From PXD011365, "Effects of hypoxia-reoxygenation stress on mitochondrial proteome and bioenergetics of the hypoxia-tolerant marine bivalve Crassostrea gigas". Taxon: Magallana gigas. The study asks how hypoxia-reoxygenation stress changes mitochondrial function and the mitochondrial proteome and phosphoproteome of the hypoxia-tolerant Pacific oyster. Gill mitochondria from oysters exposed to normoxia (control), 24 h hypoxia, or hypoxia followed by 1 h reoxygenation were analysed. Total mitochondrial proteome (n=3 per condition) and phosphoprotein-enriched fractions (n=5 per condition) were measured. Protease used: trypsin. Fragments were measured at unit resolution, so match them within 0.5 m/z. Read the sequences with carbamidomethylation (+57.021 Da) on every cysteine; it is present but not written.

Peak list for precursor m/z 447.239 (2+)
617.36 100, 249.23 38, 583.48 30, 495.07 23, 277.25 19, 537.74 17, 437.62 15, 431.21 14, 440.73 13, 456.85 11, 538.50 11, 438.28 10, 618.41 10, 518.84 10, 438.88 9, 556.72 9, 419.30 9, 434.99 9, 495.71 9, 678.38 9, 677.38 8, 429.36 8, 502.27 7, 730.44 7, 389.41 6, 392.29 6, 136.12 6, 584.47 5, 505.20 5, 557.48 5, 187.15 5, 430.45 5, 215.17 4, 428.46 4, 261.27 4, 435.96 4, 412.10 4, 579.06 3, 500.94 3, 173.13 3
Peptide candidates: {"YLDLQGGK": "firm, 99%"}
Monoisotopic mass: 892.4654 Da | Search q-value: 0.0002 | Residues the ladder does not order: Y1-L2, G6-K8
Interpreted peaks: 261.27 y3, 389.41 y4, 502.27 y5, 617.36 y6, 277.25 b2, 392.29 b3, 505.20 b4, 187.15 y2-17, 249.23 a2, 438.28 p-18^2+, 618.41 y6 M+1